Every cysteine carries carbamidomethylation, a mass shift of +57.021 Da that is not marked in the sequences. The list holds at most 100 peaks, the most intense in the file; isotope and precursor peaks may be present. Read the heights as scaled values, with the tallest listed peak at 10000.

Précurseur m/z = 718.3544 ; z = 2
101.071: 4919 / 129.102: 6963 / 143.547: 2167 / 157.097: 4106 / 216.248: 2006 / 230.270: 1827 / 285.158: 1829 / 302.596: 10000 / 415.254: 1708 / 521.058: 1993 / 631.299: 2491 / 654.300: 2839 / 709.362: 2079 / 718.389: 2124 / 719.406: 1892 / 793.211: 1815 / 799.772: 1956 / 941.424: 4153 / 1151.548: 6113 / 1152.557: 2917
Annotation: 101.07 Q immonium, 129.10 a(2), 157.10 b(2), 285.16 b(3), 631.30 y(12)-H2O^2, 654.30 y(6), 709.36 prec-H2O^2, 941.42 y(9), 1151.55 y(11), 1152.56 y(11)+i
Match: GVQPLSAETGADYK
How sure: 90%
Molecular formula: C62H98N16O23 | Monoisotopic mass: 1434.6991 Da | Precursor mass error: -3.4 ppm | Explained intensity: 58% | Protein: SWIRM domain-containing protein (ASPBRDRAFT_54213, A0A1L9UKW2) | Protein positions: 688-701 | Protein's organism: Aspergillus brasiliensis | Measured neutral mass: 1434.694 Da | Stretches of unproven order: G1-V2, P4-L5, S6-E8, T9-K14

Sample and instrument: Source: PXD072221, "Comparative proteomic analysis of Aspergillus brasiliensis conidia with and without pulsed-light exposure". Sample origin: Aspergillus brasiliensis CBS 101740. Sample conditions: strain: CBS 101740; material: conidia; treatment: untreated control; dose: 0 J/cm2. The proteins were cleaved with trypsin. Run on Q Exactive HF.